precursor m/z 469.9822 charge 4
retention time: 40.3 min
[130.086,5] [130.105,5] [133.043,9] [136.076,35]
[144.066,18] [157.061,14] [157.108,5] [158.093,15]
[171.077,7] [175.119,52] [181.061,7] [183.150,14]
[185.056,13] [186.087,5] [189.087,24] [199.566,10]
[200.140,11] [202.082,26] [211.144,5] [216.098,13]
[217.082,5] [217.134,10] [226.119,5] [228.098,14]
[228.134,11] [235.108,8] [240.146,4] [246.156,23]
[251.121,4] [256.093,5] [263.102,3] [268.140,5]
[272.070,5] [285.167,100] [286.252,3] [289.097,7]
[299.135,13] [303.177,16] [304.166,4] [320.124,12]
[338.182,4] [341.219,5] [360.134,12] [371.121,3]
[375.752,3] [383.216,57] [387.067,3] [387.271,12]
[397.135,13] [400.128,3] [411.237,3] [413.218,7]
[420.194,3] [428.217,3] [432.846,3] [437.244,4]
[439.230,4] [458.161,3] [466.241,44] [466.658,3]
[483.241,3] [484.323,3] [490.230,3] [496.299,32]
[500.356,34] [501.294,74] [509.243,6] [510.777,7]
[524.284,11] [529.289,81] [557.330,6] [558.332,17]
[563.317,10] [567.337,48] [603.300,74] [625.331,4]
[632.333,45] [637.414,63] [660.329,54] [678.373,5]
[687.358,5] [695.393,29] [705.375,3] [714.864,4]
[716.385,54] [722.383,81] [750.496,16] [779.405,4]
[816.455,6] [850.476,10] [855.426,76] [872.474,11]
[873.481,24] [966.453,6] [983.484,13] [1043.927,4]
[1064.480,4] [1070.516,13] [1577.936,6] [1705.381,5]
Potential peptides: {"RQPFMFSQC[Carbamidomethyl]QAIHAR": "99%"}
PTMs: carbamidomethylation on C9; Molecular formula: C81H125N27O21S2; Intensity explained: 45%; Bond coverage: 12 of 14; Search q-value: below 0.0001; Taxon: Schistosoma mansoni; Stretches of unproven order: R1-Q2, P3-F4
Peak annotations: [(133.043, "immonium C(cam)"), (157.108, "y1-H2O"), (158.093, "y1-NH3"), (175.119, "y1"), (246.156, "y2"), (268.140, "b2-NH3"), (285.167, "b2"), (360.134, "internal C[Carbamidomethyl]QA"), (383.216, "y3"), (428.217, "y7++"), (496.299, "y4"), (501.294, "a4"), (529.289, "b4"), (567.337, "y5"), (632.333, "a5"), (660.329, "b5"), (678.373, "y6-NH3"), (695.393, "y6"), (855.426, "y7"), (966.453, "y8-NH3"), (983.484, "y8"), (1070.516, "y9")]
Likely co-fragmented peptide: SNADFGVIHYAGR [z=3] - b2 202.082, y3 303.177, y4 466.241, y5 603.300, y6 716.385, y8 872.474

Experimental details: Taxon: Schistosoma mansoni. Sample conditions: material: esophageal fragment; time: adult, 45 days after mouse infection. Enzyme used for proteolysis: trypsin.